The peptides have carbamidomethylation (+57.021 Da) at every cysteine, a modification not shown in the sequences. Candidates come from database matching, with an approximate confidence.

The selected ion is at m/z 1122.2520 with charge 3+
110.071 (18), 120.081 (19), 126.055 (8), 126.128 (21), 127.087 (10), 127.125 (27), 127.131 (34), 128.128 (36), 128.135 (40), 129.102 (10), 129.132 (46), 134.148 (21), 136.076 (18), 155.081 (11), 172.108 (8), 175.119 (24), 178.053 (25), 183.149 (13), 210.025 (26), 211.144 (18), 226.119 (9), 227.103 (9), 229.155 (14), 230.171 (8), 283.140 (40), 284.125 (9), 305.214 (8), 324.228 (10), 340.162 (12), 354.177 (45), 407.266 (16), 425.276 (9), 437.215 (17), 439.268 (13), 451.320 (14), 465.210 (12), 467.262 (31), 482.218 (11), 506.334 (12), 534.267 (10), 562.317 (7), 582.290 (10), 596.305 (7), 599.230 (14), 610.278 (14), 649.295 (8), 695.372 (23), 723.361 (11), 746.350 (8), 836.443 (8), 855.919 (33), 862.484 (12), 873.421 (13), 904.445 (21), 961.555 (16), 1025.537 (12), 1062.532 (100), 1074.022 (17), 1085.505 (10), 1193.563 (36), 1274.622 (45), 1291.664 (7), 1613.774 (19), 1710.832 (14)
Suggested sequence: VEPGQAIPLITVPGQGPPPGGQPDPELLQFCR - good, 90%
Formula: C151H238N40O45S
Calculated mass: 3363.7285 Da
Mass error: +1.7 ppm
Explained intensity: 46%
Bond coverage: 13 of 31
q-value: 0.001
Organism: Mus musculus
What each peak is: immonium F (120.081), y1+ (175.119), PGQ internal (283.140), EPG internal (284.125), IPL internal (324.228), PGQG internal (340.162), PGQA internal (354.177), PLIT internal (425.276), PGQGP internal (437.215), PGQAI internal (467.262), y3+ (482.218), PGQGPP internal (534.267), b6+ (582.290), y4+ (610.278), b7+ (695.372), y5+ (723.361), y6+ (836.443), y15++ (855.919), y16++ (904.445), y8+ (1062.532), y20++ (1074.022), y10+ (1274.622), y14+ (1613.774), y15+ (1710.832)

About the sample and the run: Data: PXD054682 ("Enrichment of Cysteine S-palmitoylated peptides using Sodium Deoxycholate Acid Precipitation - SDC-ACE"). Organisms in this study: Acyrthosiphon pisum and Mus musculus. Sample conditions: material: tissue membrane protein fraction (pooled TMT mix of six tissues); tmt channels: kidney, heart, brain, liver, brown adipose tissue, white adipose tissue (2 replicates each), tissue mixture; extract: SDC-ACE enriched de-palmitoylated peptides; method: TMTpro labelling, high pH RP fractionation, Orbitrap Exploris 480, HCD; fraction: high pH fraction 02. Proteins were subjected to digestion with trypsin. Acquired with HCD fragmentation.